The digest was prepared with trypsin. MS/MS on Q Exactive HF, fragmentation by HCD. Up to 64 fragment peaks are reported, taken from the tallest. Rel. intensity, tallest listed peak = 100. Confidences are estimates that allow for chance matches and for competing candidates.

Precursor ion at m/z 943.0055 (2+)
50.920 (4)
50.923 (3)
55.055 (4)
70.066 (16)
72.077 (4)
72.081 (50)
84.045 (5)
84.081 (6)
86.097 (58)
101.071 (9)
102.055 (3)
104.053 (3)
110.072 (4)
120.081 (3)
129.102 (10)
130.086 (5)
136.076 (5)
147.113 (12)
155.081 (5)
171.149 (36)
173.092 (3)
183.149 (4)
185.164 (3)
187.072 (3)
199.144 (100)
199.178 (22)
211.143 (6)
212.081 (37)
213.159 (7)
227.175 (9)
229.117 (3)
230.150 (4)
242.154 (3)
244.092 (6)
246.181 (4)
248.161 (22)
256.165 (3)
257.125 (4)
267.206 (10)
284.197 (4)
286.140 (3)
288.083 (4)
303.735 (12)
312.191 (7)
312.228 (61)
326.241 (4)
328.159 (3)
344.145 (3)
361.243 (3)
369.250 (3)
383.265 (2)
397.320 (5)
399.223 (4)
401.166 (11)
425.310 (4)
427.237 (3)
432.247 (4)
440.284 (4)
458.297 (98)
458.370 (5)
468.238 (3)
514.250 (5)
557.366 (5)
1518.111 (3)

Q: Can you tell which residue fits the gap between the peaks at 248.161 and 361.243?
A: Gap of 113.082 observed, consistent with residue mass 113.084 for leucine or isoleucine (L/I).

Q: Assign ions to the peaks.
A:
mz,ion
199.144,b2
458.297,y4
312.228,b3
86.097,imm. L/I
72.081,imm. V
171.149,a2
248.161,y2
199.178,int(LL-CO)
70.066,imm. P
147.113,y1
401.166,int(LGDD)
129.102,y1-H2O
227.175,int(LL)
101.071,imm. Q
312.191,int(PLT)
213.159,int(VL)
84.081,imm. K-NH3
211.143,int(PL)
244.092,int(QD)
557.366,y5
130.086,y1-NH3
84.045,imm. E-H2O
397.320,a4
326.241,int(VLL)
440.284,y4-H2O
183.149,int(PL-CO)
425.310,b4
284.197,int(LLG)
288.083,int(GDD)
230.150,y2-H2O
399.223,int(LLGD)
361.243,y3
286.140,int(LGD)
102.055,imm. E
344.145,int(DDL)
185.164,int(VL-CO)
104.053,imm. M
229.117,int(DL)
383.265,int(VLLG)

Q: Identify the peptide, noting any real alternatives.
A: VVLLGDDLMQDEVPLTK (99%)